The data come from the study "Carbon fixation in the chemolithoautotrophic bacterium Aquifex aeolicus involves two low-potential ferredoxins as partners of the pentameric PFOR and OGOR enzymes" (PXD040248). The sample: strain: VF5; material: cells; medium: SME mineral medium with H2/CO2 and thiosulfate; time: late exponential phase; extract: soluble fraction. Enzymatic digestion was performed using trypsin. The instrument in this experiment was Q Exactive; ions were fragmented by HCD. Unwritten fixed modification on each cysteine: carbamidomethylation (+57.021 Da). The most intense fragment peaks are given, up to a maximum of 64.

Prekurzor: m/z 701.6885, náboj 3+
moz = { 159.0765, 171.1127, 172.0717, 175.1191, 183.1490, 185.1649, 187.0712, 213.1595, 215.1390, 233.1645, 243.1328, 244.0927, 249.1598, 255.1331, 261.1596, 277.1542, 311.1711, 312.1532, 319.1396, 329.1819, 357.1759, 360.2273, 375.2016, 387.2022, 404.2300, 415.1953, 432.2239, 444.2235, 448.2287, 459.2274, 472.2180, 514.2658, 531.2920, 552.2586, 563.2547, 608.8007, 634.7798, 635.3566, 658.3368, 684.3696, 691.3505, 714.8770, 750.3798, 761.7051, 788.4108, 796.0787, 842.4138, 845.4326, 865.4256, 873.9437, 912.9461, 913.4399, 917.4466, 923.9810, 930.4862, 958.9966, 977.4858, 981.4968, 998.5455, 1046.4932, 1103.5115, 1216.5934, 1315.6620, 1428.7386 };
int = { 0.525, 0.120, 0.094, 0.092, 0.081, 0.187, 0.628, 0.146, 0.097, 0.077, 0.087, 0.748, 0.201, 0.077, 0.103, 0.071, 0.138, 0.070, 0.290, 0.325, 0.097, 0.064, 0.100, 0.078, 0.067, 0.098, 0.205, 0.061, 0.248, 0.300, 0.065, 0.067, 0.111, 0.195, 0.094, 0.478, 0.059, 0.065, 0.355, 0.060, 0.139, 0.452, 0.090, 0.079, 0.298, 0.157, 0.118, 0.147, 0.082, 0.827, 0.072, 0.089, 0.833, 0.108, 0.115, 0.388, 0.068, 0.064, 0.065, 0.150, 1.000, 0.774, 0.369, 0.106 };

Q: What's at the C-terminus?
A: R (arginine).

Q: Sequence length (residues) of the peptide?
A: It has 19 residues.

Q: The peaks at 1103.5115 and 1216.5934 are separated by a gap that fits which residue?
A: Gap 113.0819: leucine or isoleucine (L/I), residue mass 113.0841.

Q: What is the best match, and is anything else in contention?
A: GEGLGNFLVLGEPEKDSWR - 0.99

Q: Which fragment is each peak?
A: a2+ at 159.0765; internal GL at 171.1127; internal GN at 172.0717; y1+ at 175.1191; internal LV-CO at 185.1649; b2+ at 187.0712; internal LV at 213.1595; internal FL-CO at 233.1645; b3+ at 244.0927; internal FL at 261.1596; internal GNF at 319.1396; a4+ at 329.1819; b4+ at 357.1759; internal FLV at 360.2273; internal NFL at 375.2016; internal LGNF at 432.2239; y3+ at 448.2287; y7++ at 459.2274; y9++ at 552.2586; y4+ at 563.2547; y10++ at 608.8007; y11++ at 658.3368; y5+ at 691.3505; y12++ at 714.8770; y13++ at 788.4108; y14++ at 845.4326; y15-NH3++ at 865.4256; y15++ at 873.9437; y7+ at 917.4466; y16++ at 930.4862; y17++ at 958.9966; y8+ at 1046.4932; y9+ at 1103.5115; y10+ at 1216.5934; y11+ at 1315.6620; y12+ at 1428.7386

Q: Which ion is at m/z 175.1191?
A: m/z 175.1191 is y1+: the last residue (R), charge 1+.

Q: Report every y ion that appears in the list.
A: y1, y3, y4, y5, y7, y8, y9, y10, y11, y12, y13, y14, y15, y16 and y17.